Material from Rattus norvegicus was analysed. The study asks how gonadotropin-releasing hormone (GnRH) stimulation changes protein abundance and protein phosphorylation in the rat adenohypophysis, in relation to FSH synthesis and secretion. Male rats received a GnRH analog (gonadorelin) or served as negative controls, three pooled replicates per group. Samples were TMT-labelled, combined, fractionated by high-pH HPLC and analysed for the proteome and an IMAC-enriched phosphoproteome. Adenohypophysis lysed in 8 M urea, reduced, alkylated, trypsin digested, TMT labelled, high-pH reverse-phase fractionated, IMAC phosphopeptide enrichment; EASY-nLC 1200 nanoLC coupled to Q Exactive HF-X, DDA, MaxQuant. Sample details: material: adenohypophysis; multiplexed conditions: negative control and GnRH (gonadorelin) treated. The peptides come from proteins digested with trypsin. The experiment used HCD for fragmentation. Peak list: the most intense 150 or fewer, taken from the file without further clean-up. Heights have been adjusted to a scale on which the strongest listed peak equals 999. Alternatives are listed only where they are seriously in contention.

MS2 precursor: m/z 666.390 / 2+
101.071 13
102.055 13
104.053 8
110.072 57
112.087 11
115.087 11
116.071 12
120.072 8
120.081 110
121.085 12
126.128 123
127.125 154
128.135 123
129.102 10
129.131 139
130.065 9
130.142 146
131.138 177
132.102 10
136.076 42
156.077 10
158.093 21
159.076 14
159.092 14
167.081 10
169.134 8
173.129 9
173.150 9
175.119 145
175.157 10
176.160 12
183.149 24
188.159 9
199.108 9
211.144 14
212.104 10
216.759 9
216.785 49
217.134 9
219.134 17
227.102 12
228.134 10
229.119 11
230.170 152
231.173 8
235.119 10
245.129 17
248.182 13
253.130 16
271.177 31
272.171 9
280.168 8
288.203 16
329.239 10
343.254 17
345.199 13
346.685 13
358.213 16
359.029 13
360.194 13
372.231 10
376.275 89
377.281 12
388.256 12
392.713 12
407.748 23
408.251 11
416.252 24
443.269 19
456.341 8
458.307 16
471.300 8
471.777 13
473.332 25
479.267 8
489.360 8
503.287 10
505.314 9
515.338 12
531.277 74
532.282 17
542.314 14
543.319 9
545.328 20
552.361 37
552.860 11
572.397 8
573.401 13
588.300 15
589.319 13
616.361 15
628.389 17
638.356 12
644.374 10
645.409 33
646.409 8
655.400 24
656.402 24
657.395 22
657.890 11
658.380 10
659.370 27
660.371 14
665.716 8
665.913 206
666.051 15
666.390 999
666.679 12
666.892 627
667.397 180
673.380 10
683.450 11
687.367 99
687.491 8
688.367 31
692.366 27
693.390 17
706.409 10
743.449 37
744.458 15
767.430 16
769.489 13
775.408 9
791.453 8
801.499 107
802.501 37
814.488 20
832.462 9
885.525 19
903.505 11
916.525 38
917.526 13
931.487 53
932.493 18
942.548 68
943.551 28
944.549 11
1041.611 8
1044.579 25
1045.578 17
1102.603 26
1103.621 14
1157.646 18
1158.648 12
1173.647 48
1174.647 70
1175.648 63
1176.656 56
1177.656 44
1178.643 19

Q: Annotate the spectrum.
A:
175.12  y1 +R
288.20  y2 +L
645.41  y5 +PFI
801.50  y7 +GV
916.53  y8 +D
416.25  b1 +(+229.16)-W
531.28  b2 +D
588.30  b3 +G
687.37  b4 +V
931.49  b6 +PF
1044.58  b7 +I
1157.65  b8 +L
158.09  y1-17
271.18  y2-17
628.39  y5-17
388.26  a1
503.29  a2
659.37  a4
666.39  parent^2+
358.21  int. PFI
471.30  int. PFIL
112.09  imm. R-17
120.08  imm. F
159.09  imm. W
230.17  intact tag
126.13  tag reporter
127.13  tag reporter
128.14  tag reporter
129.13  tag reporter
130.14  tag reporter
131.14  tag reporter
121.09  imm. F isotope
231.17  intact tag isotope
532.28  b2 isotope
646.41  y5 isotope
660.37  a4 isotope
666.89  parent^2+ isotope
667.40  parent^2+ 2nd isotope
688.37  b4 isotope
802.50  y7 isotope
917.53  y8 isotope
932.49  b6 isotope
1045.58  b7 isotope
1158.65  b8 isotope

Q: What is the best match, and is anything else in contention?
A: (+229.16)-WDGVPFILR
Probability correct: 99%

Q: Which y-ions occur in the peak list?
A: y1, y2, y5, y7 and y8.